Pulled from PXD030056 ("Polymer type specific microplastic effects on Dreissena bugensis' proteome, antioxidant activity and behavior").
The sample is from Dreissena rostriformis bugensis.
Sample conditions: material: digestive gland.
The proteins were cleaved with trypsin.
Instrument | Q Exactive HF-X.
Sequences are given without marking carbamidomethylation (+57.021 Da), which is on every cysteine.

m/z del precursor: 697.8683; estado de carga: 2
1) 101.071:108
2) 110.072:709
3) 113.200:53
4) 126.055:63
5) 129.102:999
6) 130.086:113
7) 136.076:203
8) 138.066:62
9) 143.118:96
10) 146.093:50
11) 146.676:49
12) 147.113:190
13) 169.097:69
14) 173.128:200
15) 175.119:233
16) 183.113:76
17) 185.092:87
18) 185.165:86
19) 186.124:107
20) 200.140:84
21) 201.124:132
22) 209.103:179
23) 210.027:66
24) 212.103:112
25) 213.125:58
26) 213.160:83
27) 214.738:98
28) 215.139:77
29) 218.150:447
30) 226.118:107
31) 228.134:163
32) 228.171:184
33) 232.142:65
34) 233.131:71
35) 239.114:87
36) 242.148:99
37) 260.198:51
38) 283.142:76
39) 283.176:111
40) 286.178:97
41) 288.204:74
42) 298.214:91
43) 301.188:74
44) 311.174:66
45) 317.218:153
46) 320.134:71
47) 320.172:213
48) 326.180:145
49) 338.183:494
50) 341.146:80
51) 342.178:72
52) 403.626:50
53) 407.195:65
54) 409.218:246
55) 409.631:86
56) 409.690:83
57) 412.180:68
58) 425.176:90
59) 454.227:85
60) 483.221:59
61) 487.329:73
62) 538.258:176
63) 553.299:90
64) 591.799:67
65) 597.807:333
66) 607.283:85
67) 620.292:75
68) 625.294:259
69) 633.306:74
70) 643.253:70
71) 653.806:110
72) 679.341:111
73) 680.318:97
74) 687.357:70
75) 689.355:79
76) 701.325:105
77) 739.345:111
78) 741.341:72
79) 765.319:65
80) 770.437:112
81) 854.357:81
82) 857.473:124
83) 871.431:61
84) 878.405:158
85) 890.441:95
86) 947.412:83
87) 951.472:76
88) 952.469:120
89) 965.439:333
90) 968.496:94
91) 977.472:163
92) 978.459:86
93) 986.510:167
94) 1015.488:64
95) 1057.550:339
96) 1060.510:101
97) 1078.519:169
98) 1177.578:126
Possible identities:
1. SIHAESPGEGIVKA [very strong]
Modifications: none
Chemical formula: C60H99N17O21
Calculated mass: 1393.7201 Da
Intensity explained: 49%
Bonds covered: 9 of 13
From protein: UspA domain-containing protein (DPMN_016795, A0A9D4S5V4)
Order taken from the database: S1-I2, P7-E9, K13-A14
Fragment matches:
- 110.072: Imm-H
- 173.128: a2
- 183.113: b2-H2O
- 185.092: internal SP
- 185.165: internal IV-CO
- 200.140: y2-H2O
- 201.124: b2
- 209.103: internal HA
- 213.160: internal IV
- 218.150: y2
- 228.171: internal VK
- 317.218: y3
- 320.172: b3-H2O
- 338.183: b3
- 341.146: internal PGEG
- 409.218: b4
- 425.176: internal HAES
- 454.227: internal PGEGI
- 483.221: b10++
- 487.329: y5
- 538.258: b5
- 553.299: internal PGEGIV
- 597.807: y12++
- 607.283: b6-H2O
- 625.294: b6
- 689.355: parent-NH3++
- 770.437: y8
- 857.473: y9
- 947.412: b10-H2O
- 965.439: b10
- 968.496: y10-H2O
- 986.510: y10
- 1057.550: y11
- 1060.510: b11-H2O
- 1078.519: b11
- 1177.578: b12